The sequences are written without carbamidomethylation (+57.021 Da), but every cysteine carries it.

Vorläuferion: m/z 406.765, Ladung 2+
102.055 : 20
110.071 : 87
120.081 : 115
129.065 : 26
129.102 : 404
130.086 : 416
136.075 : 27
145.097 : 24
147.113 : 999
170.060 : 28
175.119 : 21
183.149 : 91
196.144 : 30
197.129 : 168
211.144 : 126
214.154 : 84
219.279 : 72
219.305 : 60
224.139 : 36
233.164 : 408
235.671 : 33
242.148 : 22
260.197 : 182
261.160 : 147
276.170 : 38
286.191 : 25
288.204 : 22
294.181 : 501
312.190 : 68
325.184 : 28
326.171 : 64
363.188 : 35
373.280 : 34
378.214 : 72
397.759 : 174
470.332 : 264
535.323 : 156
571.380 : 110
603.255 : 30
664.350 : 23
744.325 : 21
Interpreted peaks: 147.113 y(1), 260.197 y(2), 373.280 y(3), 470.332 y(4), 235.671 y(4)++, 571.380 y(5), 286.191 y(5)++, 242.148 b(2), 129.102 y(1)-H2O, 130.086 y(1)-NH3, 224.139 b(2)-H2O, 325.184 b(3)-H2O, 326.171 b(3)-NH3, 535.323 b(5)-H2O, 214.154 a(2), 397.759 prec-H2O++, 183.149 internal PL-CO, 211.144 internal PL, 294.181 internal LTP-H2O, 312.190 internal LTP
Top hit: QLTPLIK, probability 99%
Monoisotopic mass: 811.5167 Da; Bond coverage: 5 of 6; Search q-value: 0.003; Protein: Apolipoprotein A-II (APOA2, P02652); Observed mass: 811.515 Da; Cleavage: one end was not made by the enzyme; Order not fixed by the main ion series: Q1-L2

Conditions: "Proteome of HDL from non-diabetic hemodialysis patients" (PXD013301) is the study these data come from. Sample organism: Homo sapiens. Conditions of this sample: material: HDL from plasma; clinical group: hemodialysis, non-diabetic. Enzyme used for proteolysis: trypsin. Instrument for these spectra: Q Exactive.